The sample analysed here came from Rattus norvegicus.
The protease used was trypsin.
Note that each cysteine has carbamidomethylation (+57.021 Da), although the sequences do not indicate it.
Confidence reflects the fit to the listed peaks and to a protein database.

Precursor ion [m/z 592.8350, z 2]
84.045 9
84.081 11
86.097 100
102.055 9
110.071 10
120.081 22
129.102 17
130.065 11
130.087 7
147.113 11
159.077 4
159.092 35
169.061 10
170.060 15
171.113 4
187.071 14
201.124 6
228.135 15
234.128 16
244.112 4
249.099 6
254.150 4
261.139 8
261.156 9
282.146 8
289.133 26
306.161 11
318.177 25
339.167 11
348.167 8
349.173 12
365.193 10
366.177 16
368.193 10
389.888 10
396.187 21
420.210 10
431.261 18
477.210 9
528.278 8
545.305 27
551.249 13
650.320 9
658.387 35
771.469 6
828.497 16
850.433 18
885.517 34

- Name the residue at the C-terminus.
  It is lysine (K).

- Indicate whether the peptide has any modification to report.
  No.

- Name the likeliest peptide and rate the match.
  EGLGGLLNLGGGK 99%

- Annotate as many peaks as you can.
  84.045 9 imm(E-H2O)
84.081 11 imm(K-NH3)
86.097 100 imm(L/I)
102.055 9 a1
110.071 10 ?
120.081 22 ?
129.102 17 y1-H2O
130.065 11 ?
130.087 7 y1-NH3
147.113 11 y1
159.077 4 a2
159.092 35 ?
169.061 10 b2-H2O
170.060 15 ?
171.113 4 internal GL
187.071 14 b2
201.124 6 ?
228.135 15 internal LN
234.128 16 ?
244.112 4 ?
249.099 6 ?
254.150 4 ?
261.139 8 ?
261.156 9 y3
282.146 8 b3-H2O
289.133 26 ?
306.161 11 ?
318.177 25 y4
339.167 11 b4-H2O
348.167 8 ?
349.173 12 ?
365.193 10 ?
366.177 16 ?
368.193 10 ?
389.888 10 ?
396.187 21 b5-H2O
420.210 10 ?
431.261 18 y5
477.210 9 ?
528.278 8 y6-NH3
545.305 27 y6
551.249 13 ?
650.320 9 ?
658.387 35 y7
771.469 6 y8
828.497 16 y9
850.433 18 ?
885.517 34 y10

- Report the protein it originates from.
  Vomeromodulin (Bpifb9, Q63751), residues 180 to 192 (shared; other genes: 3).